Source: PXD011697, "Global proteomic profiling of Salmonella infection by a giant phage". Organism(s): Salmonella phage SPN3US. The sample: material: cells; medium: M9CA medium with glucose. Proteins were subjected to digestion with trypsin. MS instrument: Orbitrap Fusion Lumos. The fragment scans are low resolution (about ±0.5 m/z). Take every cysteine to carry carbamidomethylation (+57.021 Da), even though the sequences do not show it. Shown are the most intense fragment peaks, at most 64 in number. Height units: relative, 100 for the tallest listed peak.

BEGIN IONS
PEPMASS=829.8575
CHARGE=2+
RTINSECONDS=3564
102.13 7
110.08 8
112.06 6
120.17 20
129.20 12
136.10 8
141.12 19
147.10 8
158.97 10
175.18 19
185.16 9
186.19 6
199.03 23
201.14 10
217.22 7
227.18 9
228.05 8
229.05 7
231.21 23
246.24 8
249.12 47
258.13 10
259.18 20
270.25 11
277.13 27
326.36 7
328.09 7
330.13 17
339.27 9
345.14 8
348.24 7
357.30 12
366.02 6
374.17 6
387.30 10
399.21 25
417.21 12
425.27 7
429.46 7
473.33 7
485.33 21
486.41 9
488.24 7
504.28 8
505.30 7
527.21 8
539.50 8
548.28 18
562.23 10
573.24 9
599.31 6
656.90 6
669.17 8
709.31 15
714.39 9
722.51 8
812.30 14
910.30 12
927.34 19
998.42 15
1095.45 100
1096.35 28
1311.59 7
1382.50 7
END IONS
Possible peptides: {"EFASEPAW[Dioxidation]FGNTDR": "90%"}
Elemental formula: C73H99N19O26
Monoisotopic mass: 1657.7009 Da
Precursor error: -0.3 ppm
Matched intensity: 51%
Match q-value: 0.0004
Neutral mass: 1657.700 Da
Order not fixed by the main ion series: E1-F2, S4-E5, G10-D13
Peaks accounted for: 1095.45 y9 | 249.12 a2 | 1096.35 y9 isotope | 277.13 b2 | 259.18 b2-H2O | 120.17 imm. F | 175.18 y1 | 927.34 y7 | 548.28 y9++ | 330.13 b3-H2O | 709.31 y6 | 998.42 y8 | 910.30 y7-NH3 | 417.21 b4-H2O | 562.23 y5 | 714.39 b7-H2O | 102.13 a1 | 1382.50 y12 | 348.24 b3 | 488.24 y4-NH3 | 1311.59 y11 | 374.17 y3-NH3